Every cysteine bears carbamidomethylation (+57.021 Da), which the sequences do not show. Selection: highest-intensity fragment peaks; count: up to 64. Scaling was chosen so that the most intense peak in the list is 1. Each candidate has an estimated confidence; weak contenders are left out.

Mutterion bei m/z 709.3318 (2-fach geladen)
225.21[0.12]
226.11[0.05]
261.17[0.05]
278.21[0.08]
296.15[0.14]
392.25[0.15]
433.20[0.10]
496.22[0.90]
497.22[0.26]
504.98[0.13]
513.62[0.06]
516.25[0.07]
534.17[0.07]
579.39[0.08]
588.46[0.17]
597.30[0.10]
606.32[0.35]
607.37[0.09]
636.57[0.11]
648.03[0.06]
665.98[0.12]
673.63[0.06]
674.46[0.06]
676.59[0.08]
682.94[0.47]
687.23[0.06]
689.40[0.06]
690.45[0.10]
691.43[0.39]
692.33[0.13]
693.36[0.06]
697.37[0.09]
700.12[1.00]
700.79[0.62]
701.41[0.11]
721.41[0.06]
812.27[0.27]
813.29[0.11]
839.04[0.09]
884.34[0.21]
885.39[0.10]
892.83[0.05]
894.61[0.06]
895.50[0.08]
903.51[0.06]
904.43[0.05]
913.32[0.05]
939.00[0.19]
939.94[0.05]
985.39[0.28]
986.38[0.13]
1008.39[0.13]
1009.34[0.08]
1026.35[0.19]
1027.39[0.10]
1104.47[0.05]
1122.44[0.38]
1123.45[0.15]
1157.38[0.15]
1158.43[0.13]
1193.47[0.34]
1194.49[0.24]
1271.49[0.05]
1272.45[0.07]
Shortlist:
- SHAHTYDTIMNK 99%
Mods: none
Measured neutral mass: 1416.649 Da
Order not fixed by the main ion series: none
Annotation: 261.17 [y2] | 392.25 [y3] | 606.32 [y5] | 721.41 [y6] | 884.34 [y7] | 985.39 [y8] | 1122.44 [y9] | 1193.47 [y10] | 597.30 [y10 2+] | 665.98 [y11 2+] | 225.21 [b2] | 296.15 [b3] | 433.20 [b4] | 534.17 [b5] | 697.37 [b6] | 812.27 [b7] | 913.32 [b8] | 1026.35 [b9] | 513.62 [b9 2+] | 1157.38 [b10] | 1271.49 [b11] | 1104.47 [y9-H2O] | 516.25 [b5-H2O] | 1008.39 [b9-H2O] | 700.12 [prec-H2O 2+] | 607.37 [y5 iso1] | 813.29 [b7 iso1] | 885.39 [y7 iso1] | 986.38 [y8 iso1] | 1009.34 [b9-H2O iso1] | 1027.39 [b9 iso1] | 1123.45 [y9 iso1] | 1158.43 [b10 iso1] | 1194.49 [y10 iso1]

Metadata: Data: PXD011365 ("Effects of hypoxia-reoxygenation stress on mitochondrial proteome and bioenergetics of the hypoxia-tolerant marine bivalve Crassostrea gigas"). The sample derives from Magallana gigas. Experimental condition: material: gill mitochondria; extract: phosphoprotein-enriched mitochondrial proteins. Enzyme: trypsin. The fragment scans are low resolution (about ±0.5 m/z).